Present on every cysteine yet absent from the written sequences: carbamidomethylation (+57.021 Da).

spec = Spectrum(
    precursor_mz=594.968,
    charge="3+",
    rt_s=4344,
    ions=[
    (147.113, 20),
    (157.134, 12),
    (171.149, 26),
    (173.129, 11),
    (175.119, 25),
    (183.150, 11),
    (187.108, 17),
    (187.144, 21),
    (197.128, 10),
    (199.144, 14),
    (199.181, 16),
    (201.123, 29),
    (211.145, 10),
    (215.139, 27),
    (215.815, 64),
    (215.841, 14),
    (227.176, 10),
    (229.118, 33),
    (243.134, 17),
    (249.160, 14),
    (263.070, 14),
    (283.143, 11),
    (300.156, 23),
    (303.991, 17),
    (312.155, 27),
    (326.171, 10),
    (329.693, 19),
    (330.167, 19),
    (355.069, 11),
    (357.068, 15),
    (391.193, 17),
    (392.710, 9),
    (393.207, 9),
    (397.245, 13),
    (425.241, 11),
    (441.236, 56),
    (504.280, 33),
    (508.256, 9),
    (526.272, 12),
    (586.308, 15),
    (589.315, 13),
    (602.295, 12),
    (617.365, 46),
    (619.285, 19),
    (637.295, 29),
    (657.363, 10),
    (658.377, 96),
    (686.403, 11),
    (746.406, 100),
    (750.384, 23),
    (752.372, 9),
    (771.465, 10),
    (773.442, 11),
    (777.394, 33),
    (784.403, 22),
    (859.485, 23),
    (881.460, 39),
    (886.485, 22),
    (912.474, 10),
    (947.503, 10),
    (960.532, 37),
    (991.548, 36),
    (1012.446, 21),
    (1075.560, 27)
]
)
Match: EHLEQLM[Oxidation]DLPLDSVK (fairly confident, 85%)
Modifications: oxidation on M7 | Protein match: Niban apoptosis regulator 1 (NIBAN1, F1N2F1) | Neutral mass: 1781.882 Da | Residues the ladder does not order: E1-Q5, P10-V14
Assignments: 147.11: y1, 329.69: y6++, 508.26: y9-H2O++, 619.29: b5-H2O, 637.30: b5, 658.38: y6, 750.38: b6, 771.47: y7, 886.49: y8, 1012.45: b8

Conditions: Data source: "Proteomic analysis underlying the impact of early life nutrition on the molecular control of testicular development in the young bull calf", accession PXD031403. Organism of origin: Bos taurus. Recorded for this sample: material: testes parenchyma. The proteins underwent trypsin digestion. Fragmentation by HCD; spectra measured on Q Exactive.